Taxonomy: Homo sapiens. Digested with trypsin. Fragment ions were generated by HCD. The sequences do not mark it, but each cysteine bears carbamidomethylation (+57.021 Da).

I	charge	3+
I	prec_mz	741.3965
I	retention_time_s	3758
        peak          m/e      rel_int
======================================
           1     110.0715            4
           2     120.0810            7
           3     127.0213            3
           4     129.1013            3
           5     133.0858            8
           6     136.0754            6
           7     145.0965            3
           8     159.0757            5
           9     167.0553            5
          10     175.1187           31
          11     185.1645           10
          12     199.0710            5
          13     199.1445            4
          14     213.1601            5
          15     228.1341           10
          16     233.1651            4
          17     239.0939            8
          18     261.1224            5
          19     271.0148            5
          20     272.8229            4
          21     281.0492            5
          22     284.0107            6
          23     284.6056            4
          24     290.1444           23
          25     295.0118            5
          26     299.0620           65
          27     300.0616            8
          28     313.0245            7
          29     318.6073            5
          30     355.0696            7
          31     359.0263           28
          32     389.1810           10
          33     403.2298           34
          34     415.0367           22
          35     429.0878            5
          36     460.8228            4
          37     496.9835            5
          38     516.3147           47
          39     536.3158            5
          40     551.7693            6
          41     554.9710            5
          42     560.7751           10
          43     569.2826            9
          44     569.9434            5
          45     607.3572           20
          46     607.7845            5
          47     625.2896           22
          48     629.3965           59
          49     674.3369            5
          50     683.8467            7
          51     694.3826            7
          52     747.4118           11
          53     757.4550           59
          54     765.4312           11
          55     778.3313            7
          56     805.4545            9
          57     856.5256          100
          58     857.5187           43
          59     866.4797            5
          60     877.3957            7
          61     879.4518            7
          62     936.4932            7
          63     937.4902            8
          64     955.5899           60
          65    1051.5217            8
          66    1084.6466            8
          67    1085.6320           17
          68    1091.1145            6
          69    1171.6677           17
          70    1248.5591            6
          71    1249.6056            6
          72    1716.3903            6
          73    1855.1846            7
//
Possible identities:
* TALHLASANGN(+0.98)SEVVQLLLDR, likely, 65%
* TALHLASAN(+0.98)GNSEVVQLLLDR, unlikely, 35%
The site of the modification is ambiguous.
Measured neutral mass: 2221.168 Da
Marked peaks, taking the likeliest candidate: 175.1187 (y(1)) | 290.1444 (y(2)) | 403.2298 (y(3)) | 516.3147 (y(4)) | 629.3965 (y(5)) | 757.4550 (y(6)) | 856.5256 (y(7)) | 955.5899 (y(8)) | 1084.6466 (y(9)) | 1171.6677 (y(10)) | 536.3158 (b(5)) | 607.3572 (b(6)) | 694.3826 (b(7)) | 765.4312 (b(8)) | 879.4518 (b(9)) | 936.4932 (b(10)) | 1051.5217 (b(11)) | 683.8467 (b(14)(2+)) | 747.4118 (b(8)-H2O) | 560.7751 (b(12)-H2O(2+)) | 1249.6056 (b(13)-H2O) | 625.2896 (b(13)-H2O(2+)) | 145.0965 (a(2)) | 159.0757 (internal AS) | 199.1445 (internal VV) | 228.1341 (internal VQ) | 110.0715 (H immonium) | 937.4902 (b(10) iso1)